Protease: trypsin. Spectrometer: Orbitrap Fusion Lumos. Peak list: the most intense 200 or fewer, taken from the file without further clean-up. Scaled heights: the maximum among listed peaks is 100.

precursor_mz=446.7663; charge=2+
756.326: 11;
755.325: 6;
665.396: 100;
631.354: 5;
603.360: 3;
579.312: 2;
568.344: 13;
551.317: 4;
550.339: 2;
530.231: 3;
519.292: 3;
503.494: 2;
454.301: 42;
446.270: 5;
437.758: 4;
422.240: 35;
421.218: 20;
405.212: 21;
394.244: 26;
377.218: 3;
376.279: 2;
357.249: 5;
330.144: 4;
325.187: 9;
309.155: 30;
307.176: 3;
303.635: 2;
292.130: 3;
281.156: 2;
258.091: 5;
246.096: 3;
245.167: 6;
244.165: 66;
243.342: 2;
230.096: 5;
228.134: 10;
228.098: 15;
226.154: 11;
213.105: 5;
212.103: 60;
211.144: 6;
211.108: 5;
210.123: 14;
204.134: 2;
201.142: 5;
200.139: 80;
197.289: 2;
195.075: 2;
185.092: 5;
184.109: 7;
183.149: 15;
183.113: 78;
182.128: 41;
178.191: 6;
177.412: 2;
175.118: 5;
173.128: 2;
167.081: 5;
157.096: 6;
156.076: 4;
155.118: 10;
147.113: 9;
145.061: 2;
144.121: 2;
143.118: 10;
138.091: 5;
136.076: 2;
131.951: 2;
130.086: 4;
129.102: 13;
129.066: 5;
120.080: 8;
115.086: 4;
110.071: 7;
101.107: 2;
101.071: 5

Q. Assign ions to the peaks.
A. 147.113: y1, 244.165: y2, 357.249: y3, 454.301: y4, 568.344: y5, 665.396: y6, 228.134: b2, 325.187: b3, 129.102: y1-H2O, 130.086: y1-NH3, 226.154: y2-H2O, 551.317: y5-NH3, 210.123: b2-H2O, 211.108: b2-NH3, 307.176: b3-H2O, 421.218: b4-H2O, 631.354: b6-H2O, 101.071: a1, 200.139: a2, 437.758: precursor-H2O(2+), 183.149: int(PL-CO), 184.109: int(PN-CO), 211.144: int(PL), 212.103: int(PN), 309.155: int(PNP), 422.240: int(PNPL), 519.292: int(PNPLP), 101.107: Imm-K, 201.142: a2 iso1, 213.105: int(PN) iso1, 245.167: y2 iso1

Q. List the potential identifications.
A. QVPNPLPK
Conf.: 0.99
Also possible: nothing close

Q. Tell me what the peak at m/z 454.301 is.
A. The identity of the m/z 454.301 peak is y4: the last 4 residues (PLPK), charge 1+.

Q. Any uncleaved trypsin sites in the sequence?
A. Zero.

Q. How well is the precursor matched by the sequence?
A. Against the calculated m/z of 446.7662, the error is +0.3 ppm.

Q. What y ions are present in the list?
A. y1, y2, y3, y4, y5 and y6.